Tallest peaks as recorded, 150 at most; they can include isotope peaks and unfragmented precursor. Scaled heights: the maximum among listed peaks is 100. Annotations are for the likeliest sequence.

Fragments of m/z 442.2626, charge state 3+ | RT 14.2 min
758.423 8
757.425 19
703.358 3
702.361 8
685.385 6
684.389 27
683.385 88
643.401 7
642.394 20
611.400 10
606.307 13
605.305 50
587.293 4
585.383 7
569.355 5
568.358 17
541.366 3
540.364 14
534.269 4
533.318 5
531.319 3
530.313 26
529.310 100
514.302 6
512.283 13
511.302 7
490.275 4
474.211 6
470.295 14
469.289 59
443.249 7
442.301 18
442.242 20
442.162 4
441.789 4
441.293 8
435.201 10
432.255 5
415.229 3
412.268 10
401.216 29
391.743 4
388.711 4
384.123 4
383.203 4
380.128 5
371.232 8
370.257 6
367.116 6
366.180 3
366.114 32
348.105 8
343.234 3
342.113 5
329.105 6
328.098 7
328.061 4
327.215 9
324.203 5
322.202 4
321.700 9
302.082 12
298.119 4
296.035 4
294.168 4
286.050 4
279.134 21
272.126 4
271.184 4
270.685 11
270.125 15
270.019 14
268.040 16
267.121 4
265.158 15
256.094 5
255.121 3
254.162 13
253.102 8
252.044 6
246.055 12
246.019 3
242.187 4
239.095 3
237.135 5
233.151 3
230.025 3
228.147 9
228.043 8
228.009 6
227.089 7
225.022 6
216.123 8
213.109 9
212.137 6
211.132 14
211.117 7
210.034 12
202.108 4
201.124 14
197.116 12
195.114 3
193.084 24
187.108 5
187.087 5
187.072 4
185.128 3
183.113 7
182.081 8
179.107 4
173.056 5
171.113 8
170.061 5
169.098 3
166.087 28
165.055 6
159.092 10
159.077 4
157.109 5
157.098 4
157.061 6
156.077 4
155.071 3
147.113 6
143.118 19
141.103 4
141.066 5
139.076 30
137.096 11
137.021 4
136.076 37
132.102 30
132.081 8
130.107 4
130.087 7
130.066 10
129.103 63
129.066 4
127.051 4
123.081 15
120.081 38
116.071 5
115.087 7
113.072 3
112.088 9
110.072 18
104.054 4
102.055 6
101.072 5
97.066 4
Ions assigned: [(147.113, "y1"), (432.255, "y3"), (529.310, "y4"), (265.158, "y4 2+"), (642.394, "y5"), (321.700, "y5 2+"), (757.425, "y6"), (228.147, "b2"), (412.268, "b4"), (469.289, "b5"), (568.358, "b6"), (683.385, "b7"), (129.103, "y1-H2O"), (130.087, "y1-NH3"), (130.066, "y2-NH3 2+"), (415.229, "y3-NH3"), (511.302, "y4-H2O"), (512.283, "y4-NH3"), (211.117, "b2-NH3"), (324.203, "b3-NH3"), (441.293, "a5"), (540.364, "a6"), (272.126, "internal GVD"), (383.203, "internal PRE"), (102.055, "E immonium"), (112.088, "R-NH3 immonium"), (130.107, "y1-H2O isotope"), (322.202, "y5 2+ isotope"), (470.295, "b5 isotope"), (530.313, "y4 isotope"), (531.319, "y4 2nd isotope"), (541.366, "a6 isotope"), (643.401, "y5 isotope"), (684.389, "b7 isotope"), (758.423, "y6 isotope")]
Interpretation: ARIAGVDLPREK 99%
Modified residues: none; Calculated monoisotopic mass: 1323.7623 Da; Bonds covered: 8 of 11; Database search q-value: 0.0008; Organism: Nitrospira moscoviensis; Residues the ladder does not order: A1-R2, I3-A4, R10-E11

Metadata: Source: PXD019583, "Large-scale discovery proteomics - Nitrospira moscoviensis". Origin (species): Nitrospira moscoviensis. Sample conditions: strain: M-1; genome: NZ_CP011801.1; material: cells; medium: NOB mineral salts medium with nitrite; setting: membrane bioreactor, steady state; extract: membrane protein fraction (DDM solubilised). The proteins underwent chymotrypsin digestion. MS instrument: Q Exactive.